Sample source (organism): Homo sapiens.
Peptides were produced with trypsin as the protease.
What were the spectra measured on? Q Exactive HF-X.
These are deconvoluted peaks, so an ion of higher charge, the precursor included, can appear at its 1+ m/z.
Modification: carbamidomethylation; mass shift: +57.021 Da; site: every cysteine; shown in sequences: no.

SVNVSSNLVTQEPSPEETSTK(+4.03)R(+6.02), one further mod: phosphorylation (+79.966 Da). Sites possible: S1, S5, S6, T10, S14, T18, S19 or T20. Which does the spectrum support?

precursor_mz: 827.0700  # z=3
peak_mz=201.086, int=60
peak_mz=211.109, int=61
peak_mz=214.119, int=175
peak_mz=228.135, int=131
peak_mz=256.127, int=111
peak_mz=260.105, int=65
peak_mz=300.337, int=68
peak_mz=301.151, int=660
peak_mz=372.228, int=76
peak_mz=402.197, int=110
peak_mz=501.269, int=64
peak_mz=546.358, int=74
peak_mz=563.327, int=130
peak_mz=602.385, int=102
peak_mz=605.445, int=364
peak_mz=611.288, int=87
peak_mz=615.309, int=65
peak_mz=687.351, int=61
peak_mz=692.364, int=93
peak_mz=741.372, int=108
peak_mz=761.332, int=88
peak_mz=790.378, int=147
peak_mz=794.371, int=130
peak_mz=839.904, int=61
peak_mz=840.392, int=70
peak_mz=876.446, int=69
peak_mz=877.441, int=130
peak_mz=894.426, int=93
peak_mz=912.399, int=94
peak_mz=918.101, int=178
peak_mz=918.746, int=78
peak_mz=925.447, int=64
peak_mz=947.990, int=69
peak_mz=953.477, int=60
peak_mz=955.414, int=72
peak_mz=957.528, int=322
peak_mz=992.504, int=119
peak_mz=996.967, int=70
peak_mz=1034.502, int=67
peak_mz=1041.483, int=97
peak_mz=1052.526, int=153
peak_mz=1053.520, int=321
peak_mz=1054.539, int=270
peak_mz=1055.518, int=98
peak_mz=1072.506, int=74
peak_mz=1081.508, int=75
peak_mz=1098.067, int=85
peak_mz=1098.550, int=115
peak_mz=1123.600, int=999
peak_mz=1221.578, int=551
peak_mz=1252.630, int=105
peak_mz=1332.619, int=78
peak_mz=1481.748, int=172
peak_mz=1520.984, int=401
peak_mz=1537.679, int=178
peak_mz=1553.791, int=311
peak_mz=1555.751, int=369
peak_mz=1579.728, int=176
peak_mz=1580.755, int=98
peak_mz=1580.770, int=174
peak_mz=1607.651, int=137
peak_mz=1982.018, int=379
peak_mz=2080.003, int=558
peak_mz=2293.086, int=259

Judged by y10 2+ at 611.288 and y10 at 1221.578, the fit is to S14 and not to T10. y5 at 602.385 and y8 at 957.528 can be matched with the modification on S14, but not with it on T18. A modification at S14 accounts for y5 at 602.385 and y8 at 957.528, whereas one at S19 does not. The site turns out to be S14: SVNVSSNLVTQEPS(+79.97)PEETSTK(+4.03)R(+6.02).

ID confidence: firm
Annotation:
- internal-VN, 214.119
- internal-NL, 228.135
- b3, 301.151
- internal-SSNL, 402.197
- y5, 602.385
- y10 2+, 611.288
- y13-H3PO4 2+, 741.372
- y13 2+, 790.378
- y14 2+, 839.904
- y17-H3PO4 2+, 947.990
- y16 2+, 953.477
- y8, 957.528
- y17 2+, 996.967
- y19-NH3 2+, 1081.508
- y20-H3PO4 2+, 1098.067
- y10-H3PO4, 1123.600
- y10, 1221.578
- y11-H3PO4, 1252.630
- y11-H2O, 1332.619
- y13-H3PO4, 1481.748
- y13, 1579.728
- y18-H3PO4, 1982.018
- y18, 2080.003
- y20, 2293.086